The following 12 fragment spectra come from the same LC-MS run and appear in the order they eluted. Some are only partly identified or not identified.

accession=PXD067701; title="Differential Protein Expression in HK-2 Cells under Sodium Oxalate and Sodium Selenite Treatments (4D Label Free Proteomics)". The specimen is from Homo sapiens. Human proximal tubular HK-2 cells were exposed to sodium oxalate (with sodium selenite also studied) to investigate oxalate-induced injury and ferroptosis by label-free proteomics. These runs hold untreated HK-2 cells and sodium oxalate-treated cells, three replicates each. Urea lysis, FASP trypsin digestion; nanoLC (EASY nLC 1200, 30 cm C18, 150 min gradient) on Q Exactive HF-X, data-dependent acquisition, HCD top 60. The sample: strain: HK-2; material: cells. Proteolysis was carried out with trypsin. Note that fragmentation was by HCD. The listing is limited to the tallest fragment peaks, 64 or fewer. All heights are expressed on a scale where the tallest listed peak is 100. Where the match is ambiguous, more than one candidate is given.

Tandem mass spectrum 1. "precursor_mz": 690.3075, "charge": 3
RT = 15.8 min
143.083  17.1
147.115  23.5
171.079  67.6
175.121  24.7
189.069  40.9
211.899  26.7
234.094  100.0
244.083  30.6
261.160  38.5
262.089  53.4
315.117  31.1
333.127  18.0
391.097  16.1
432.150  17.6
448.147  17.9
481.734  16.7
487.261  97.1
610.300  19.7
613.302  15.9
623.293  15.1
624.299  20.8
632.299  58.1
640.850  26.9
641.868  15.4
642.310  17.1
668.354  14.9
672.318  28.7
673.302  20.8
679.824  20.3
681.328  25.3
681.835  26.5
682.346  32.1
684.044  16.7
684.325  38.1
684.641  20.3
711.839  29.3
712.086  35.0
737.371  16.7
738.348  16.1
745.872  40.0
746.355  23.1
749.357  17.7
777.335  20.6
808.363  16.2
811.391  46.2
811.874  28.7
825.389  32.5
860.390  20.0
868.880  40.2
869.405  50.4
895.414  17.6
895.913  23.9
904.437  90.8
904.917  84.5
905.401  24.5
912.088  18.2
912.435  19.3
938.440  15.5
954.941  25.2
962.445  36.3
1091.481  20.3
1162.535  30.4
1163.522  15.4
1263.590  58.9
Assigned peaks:
  147.115 y1+
  261.160 y2+
  487.261 y4+
  624.299 y5+
  738.348 y6+
  825.389 y7+
  962.445 y8+
  481.734 y8++
  1091.481 y9+
  1162.535 y10+
  1263.590 y11+
  632.299 y11++
  745.872 y13++
  811.391 y14++
  868.880 y15++
  954.941 y17++
  262.089 b2+
  333.127 b3+
  448.147 b4+
  808.363 y7-NH3+
  623.293 y11-H2O++
  679.824 y12-H2O++
  860.390 y15-NH3++
  895.414 y16-H2O++
  895.913 y16-NH3++
  315.117 b3-H2O+
  234.094 a2+
  684.641 precursor-NH3+++
Call: C(+57.02)TADMNITAEHSNHPENK
Confidence: 99%
Bond coverage: 15 of 17
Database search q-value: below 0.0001

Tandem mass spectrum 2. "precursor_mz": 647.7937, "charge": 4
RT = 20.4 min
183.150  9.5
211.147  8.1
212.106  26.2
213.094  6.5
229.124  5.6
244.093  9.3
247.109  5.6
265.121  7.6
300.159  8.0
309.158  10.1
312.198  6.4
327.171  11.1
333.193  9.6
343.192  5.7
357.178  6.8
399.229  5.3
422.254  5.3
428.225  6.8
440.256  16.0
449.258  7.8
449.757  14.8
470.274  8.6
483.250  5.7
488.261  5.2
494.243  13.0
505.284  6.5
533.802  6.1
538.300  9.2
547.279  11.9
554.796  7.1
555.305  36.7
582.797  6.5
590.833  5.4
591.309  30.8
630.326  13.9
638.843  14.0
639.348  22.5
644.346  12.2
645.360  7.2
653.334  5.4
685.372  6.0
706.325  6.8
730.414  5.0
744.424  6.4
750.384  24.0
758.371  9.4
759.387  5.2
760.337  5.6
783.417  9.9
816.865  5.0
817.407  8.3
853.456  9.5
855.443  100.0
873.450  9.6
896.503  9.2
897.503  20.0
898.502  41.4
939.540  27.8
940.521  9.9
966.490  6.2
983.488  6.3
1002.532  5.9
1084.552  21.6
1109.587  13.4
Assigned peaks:
  538.300 y4+
  653.334 y5+
  327.171 y5++
  750.384 y6+
  494.243 b4+
  706.325 b6+
Call: HDLQPDPGDGTHSSAYC(+57.02)PDYTVR
Confidence: 60%
Not ruled out: something unlisted, 40%

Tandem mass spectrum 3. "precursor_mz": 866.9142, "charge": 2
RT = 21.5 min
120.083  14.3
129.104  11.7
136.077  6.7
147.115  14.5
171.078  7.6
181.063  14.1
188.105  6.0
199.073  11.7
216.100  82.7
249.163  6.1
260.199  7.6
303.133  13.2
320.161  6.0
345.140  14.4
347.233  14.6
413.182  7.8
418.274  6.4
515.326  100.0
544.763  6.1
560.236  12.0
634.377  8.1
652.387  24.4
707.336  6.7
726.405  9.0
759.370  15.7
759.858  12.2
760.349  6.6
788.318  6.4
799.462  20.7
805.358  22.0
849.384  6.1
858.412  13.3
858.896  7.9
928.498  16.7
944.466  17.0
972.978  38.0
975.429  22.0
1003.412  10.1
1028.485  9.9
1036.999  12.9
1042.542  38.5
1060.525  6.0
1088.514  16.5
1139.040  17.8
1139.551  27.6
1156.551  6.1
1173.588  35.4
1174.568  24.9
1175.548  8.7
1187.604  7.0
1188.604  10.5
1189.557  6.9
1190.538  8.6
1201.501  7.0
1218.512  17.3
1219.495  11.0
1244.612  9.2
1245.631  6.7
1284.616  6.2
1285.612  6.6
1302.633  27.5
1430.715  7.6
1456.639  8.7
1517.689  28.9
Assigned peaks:
  1187.604 y9+
  1302.633 y10+
  759.370 y12++
  216.100 b2+
  303.133 b3+
  1284.616 y10-H2O+
  1285.612 y10-NH3+
  707.336 y11-NH3++
  199.073 b2-NH3+
  413.182 b4-H2O+
  188.105 a2+
Call: NTSQDREREVDNNR
Confidence: 90%
Bond coverage: 4 of 13
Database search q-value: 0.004

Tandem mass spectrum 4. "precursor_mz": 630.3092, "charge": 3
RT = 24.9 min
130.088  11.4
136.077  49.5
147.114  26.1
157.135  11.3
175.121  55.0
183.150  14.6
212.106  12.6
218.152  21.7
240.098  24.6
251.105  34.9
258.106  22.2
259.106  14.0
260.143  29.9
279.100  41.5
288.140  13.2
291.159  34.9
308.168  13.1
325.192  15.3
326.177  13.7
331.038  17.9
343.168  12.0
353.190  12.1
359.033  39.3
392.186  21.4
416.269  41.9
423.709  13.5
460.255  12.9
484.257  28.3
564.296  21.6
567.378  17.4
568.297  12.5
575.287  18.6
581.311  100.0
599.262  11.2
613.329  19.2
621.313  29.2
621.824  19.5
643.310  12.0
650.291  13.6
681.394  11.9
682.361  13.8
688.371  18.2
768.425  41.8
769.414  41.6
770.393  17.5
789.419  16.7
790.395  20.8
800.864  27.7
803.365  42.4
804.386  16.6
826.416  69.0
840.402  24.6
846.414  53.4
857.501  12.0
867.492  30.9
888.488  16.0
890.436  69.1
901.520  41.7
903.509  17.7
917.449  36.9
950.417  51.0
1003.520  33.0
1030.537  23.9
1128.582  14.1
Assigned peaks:
  175.121 y1+
  484.257 y4+
  581.311 y5+
  291.159 y5++
  682.361 y6+
  826.416 y8+
  643.310 b7+
  950.417 b9+
  343.168 int GSTP
Call: GDGGKVEC(+57.02)FIGSTPPPDR
Confidence: 90%
Bond coverage: 7 of 17
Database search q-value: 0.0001

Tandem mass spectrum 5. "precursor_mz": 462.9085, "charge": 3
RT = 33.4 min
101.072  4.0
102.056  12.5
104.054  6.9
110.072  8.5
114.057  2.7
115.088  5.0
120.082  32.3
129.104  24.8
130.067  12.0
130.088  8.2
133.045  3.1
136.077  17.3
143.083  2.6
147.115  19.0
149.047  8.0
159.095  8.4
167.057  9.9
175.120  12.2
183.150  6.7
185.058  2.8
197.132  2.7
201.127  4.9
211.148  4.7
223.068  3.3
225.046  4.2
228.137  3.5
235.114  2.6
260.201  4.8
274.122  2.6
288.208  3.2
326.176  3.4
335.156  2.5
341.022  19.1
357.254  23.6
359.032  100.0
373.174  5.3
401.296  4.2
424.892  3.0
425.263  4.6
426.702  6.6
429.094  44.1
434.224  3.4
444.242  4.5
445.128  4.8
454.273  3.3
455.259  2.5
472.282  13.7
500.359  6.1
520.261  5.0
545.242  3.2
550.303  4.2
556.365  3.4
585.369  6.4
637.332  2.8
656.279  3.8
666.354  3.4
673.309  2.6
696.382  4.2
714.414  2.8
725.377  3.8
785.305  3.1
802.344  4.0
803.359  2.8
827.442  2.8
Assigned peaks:
  147.115 y1+
  260.201 y2+
  357.254 y3+
  472.282 y4+
  585.369 y5+
  714.414 y6+
  373.174 b3+
  673.309 b5+
  802.344 b6+
  129.104 y1-H2O+
  130.088 y1-NH3+
  454.273 y4-H2O+
  455.259 y4-NH3+
  656.279 b5-NH3+
  102.056 imm. E
  159.095 imm. W
Call: KEDWNEIDPIK
Confidence: 99%
Bond coverage: 7 of 10
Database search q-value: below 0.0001

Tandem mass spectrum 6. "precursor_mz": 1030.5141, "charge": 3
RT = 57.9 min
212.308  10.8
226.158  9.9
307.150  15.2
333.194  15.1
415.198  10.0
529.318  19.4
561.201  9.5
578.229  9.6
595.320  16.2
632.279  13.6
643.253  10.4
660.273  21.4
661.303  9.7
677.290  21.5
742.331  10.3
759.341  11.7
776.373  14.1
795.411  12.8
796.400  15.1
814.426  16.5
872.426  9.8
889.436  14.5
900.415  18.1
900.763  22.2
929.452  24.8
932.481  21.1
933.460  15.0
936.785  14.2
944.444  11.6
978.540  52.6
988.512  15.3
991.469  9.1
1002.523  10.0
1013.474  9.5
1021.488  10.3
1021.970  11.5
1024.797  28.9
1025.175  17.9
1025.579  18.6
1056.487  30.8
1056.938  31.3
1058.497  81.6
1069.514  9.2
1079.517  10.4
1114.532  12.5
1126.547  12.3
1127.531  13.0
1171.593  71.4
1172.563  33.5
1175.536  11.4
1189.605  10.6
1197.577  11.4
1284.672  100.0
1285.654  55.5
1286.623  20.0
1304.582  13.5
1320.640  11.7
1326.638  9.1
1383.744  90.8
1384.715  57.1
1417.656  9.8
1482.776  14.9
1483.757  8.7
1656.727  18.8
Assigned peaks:
  795.411 y6+
  932.481 y7+
  1069.514 y8+
  1126.547 y9+
  1197.577 y10+
  1326.638 y11+
  1656.727 y14+
  1056.487 y18++
  226.158 b2+
  978.540 b10+
  1189.605 b12+
  595.320 b12++
  1320.640 b13+
  1079.517 b21++
  1171.593 b12-H2O+
Call: KPGPPVLSSDPNMLSNEEAGHHFEQMLK
Confidence: 90%
Bond coverage: 11 of 27
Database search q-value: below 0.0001
Looks chimeric with: FDSNNVVLIEDNGNPVGTR (2+, m/z 1030.52): b6+ 677.290, y9+ 929.452, b9+ 1002.523, b13+ 1417.656

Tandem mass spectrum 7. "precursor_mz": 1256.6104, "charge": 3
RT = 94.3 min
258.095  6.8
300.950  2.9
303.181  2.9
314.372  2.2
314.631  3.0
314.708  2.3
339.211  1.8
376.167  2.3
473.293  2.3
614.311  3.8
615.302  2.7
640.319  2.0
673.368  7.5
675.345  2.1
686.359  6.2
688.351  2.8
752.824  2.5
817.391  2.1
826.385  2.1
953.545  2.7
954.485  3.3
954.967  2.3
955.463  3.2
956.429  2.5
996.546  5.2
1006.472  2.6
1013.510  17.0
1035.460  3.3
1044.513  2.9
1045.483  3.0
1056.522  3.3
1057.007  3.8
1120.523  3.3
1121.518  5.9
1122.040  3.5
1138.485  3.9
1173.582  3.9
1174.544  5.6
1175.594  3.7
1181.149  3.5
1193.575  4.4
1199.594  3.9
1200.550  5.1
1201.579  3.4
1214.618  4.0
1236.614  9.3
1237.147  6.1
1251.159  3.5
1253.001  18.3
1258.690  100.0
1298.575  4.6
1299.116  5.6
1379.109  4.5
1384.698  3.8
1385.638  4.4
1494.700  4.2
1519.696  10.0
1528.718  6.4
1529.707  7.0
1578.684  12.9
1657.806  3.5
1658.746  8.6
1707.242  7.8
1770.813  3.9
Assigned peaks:
  303.181 y2+
  473.293 y4+
  673.368 y6+
  1013.510 y9+
  1199.594 y10+
  1384.698 y12+
  1528.718 y14+
  1770.813 y16+
  614.311 b5+
  1044.513 b9+
  1173.582 b10+
  1120.523 b19++
  339.211 b3-H2O+
Call: LDKPC(+57.02)PAYVEPMTVVC(+57.02)HLEGSGQWPQDAEAVQR
Confidence: 90%
Bond coverage: 11 of 32
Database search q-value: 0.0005

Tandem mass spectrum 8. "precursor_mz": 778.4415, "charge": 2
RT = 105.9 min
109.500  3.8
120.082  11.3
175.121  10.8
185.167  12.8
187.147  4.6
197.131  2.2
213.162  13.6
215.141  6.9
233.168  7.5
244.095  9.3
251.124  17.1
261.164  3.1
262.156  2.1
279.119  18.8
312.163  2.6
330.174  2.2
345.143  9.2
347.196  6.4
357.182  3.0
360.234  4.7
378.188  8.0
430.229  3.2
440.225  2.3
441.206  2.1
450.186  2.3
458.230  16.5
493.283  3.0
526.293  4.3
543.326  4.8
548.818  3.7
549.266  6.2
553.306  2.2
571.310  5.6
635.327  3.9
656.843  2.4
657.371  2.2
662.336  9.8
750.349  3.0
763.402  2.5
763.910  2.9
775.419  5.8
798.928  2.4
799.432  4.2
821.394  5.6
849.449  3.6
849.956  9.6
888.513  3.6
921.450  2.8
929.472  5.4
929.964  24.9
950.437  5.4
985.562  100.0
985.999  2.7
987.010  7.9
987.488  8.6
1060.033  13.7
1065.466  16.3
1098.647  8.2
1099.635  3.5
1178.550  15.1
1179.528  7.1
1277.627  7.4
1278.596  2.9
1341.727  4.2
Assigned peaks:
  175.121 y1+
  450.186 y3+
  662.336 y5+
  775.419 y6+
  888.513 y7+
  985.562 y8+
  493.283 y8++
  1098.647 y9+
  1341.727 y11+
  215.141 b2+
  330.174 b3+
  458.230 b4+
  571.310 b5+
  197.131 b2-H2O+
  312.163 b3-H2O+
  440.225 b4-H2O+
  441.206 b4-NH3+
  553.306 b5-H2O+
  187.147 a2+
  345.143 int TDQ
  357.182 int DQL
Call: LTDQLPLIIVC(+57.02)DR
Confidence: 99%
Bond coverage: 9 of 12
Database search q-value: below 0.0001
Looks chimeric with: MFVLDEADEMLSR (2+, m/z 778.37): y2+ 262.156, b2+ 279.119, b3+ 378.188, y5+ 635.327, y6+ 750.349, y7+ 821.394, y8+ 950.437, y9+ 1065.466, y10+ 1178.550

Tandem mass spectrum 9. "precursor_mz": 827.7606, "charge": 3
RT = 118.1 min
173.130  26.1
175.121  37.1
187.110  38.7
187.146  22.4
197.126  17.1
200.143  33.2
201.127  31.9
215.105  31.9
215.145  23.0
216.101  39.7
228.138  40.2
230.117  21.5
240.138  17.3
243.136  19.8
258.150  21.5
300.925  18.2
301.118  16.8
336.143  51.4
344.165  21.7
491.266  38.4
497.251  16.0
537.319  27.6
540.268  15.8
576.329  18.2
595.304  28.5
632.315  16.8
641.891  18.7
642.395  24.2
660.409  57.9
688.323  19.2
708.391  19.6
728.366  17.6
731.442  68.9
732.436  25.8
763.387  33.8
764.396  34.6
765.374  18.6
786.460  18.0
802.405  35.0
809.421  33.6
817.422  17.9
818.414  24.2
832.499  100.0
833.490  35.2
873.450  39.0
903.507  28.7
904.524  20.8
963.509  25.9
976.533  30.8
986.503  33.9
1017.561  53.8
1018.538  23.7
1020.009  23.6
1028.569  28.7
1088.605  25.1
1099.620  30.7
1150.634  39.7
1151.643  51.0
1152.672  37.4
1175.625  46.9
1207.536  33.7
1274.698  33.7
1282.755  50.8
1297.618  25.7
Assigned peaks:
  175.121 y1+
  660.409 y6+
  731.442 y7+
  832.499 y8+
  1017.561 y10+
  1088.605 y11+
  1175.625 y12+
  1274.698 y13+
  336.143 b3+
  1207.536 b11+
  642.395 y6-H2O+
Call: GMFLSQEDVEAVSANATAATTVLR
Confidence: 90%
Bond coverage: 9 of 23
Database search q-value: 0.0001

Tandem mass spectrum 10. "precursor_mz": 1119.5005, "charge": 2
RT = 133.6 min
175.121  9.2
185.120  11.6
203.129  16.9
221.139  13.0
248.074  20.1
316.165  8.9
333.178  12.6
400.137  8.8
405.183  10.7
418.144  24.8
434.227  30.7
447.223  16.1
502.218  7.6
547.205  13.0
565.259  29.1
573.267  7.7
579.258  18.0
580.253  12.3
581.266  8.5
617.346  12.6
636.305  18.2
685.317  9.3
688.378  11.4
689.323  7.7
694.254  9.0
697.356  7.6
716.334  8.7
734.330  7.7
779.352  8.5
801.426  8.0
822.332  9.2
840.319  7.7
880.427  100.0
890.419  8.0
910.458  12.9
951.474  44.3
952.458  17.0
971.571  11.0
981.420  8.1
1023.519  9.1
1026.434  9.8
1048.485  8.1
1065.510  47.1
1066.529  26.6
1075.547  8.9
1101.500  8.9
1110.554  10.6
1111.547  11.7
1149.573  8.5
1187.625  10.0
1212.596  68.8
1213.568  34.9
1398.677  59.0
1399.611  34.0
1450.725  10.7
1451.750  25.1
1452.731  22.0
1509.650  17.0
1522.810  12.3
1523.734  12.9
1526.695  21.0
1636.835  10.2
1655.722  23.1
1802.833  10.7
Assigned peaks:
  333.178 y3+
  434.227 y4+
  565.259 y5+
  636.305 y6+
  880.427 y8+
  951.474 y9+
  1065.510 y10+
  1398.677 y12+
  1526.695 y13+
  1655.722 y14+
  1802.833 y15+
  248.074 b2+
  840.319 b7+
  1048.485 y10-NH3+
  418.144 b4-H2O+
  694.254 b6-H2O+
  316.165 int APF
Call: SC(+57.02)STFEQWFNAPFAMTGEK
Confidence: 99%
Bond coverage: 12 of 18
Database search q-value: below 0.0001

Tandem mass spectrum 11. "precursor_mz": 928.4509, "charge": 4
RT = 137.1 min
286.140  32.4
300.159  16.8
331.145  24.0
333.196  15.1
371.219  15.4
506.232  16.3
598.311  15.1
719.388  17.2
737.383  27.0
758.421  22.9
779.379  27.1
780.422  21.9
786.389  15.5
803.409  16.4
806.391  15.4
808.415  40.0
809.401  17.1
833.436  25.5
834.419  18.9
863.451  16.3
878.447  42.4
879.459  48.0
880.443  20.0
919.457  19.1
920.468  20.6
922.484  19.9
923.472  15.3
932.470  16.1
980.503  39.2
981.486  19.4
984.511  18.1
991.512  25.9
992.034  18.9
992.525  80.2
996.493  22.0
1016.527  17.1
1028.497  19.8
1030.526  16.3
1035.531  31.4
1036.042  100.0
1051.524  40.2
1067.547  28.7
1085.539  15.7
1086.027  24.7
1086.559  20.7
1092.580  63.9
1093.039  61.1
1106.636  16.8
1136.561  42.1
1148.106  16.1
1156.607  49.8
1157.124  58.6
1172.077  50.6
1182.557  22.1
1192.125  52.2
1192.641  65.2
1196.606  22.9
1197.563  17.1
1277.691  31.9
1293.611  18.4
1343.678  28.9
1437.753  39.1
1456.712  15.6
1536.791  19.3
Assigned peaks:
  333.196 y2+
  719.388 y6+
  833.436 y7+
  996.493 y8+
  1067.547 y9+
  1456.712 y12+
  1293.611 b11+
Call: YNGKDEVC(+57.02)LTLYGDGAANQGQIFEAYNMAALWK
Confidence: 60%
Not ruled out: something unlisted, 40%

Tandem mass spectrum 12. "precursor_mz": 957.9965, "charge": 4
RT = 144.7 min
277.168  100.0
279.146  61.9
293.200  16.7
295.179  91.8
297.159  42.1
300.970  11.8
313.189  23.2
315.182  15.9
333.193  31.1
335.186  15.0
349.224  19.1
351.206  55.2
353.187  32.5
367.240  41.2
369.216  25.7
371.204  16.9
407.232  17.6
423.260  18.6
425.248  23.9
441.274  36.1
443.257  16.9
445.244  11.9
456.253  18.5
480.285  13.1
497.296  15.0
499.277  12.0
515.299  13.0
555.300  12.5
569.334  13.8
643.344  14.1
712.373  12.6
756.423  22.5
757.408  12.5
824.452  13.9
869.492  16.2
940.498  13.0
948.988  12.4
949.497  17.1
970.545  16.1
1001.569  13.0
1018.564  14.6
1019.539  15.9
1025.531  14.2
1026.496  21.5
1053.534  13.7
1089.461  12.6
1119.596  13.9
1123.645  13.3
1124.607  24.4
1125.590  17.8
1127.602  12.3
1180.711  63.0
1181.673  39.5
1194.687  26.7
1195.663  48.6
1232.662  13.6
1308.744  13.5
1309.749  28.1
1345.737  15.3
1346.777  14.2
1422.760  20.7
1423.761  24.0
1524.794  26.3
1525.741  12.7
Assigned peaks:
  480.285 y4+
  643.344 y5+
  756.423 y6+
  970.545 y8+
  1180.711 y10+
  1309.749 y11+
  1018.564 b9+
  824.452 y14-H2O++
Call: VLSLYNTINPEASASPC(+57.02)C(+57.02)VSQDLEPLTILYYIGK
Confidence: 60%
Not ruled out: something unlisted, 40%